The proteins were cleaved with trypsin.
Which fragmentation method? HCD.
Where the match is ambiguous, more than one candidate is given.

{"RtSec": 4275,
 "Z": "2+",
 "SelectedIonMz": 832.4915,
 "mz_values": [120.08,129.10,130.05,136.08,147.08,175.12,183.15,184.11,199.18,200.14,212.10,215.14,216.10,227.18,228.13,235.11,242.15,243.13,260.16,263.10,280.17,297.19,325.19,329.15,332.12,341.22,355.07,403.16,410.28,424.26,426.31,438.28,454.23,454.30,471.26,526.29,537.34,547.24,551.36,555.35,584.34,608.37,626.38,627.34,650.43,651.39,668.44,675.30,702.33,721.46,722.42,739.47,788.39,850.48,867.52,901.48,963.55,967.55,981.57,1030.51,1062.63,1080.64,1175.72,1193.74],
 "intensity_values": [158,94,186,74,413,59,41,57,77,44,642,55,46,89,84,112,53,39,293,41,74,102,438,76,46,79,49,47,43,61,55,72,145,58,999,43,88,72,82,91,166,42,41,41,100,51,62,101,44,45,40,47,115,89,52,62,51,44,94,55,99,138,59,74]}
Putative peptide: LLAGVTIAQGGVLPNIQ - 99%
Chemical formula: C75H130N20O22
Precursor mass error: +1.0 ppm
Intensity explained: 70%
Cleavages seen: 10 of 16
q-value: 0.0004
Peak annotations: 147.08: y1, 260.16: y2, 471.26: y4, 584.34: y5, 227.18: b2, 454.30: b5, 555.35: b6, 668.44: b7, 739.47: b8, 981.57: b11, 1080.64: b12, 1193.74: b13, 130.05: y1-NH3, 242.15: y2-H2O, 243.13: y2-NH3, 454.23: y4-NH3, 537.34: b6-H2O, 650.43: b7-H2O, 721.46: b8-H2O, 963.55: b11-H2O, 1062.63: b12-H2O, 1175.72: b13-H2O, 199.18: a2, 426.31: a5, 184.11: internal PN-CO, 200.14: internal NI-CO, 212.10: internal PN, 215.14: internal TI, 228.13: internal NI, 325.19: internal LPN, 341.22: internal LAGV, 424.26: internal VLPN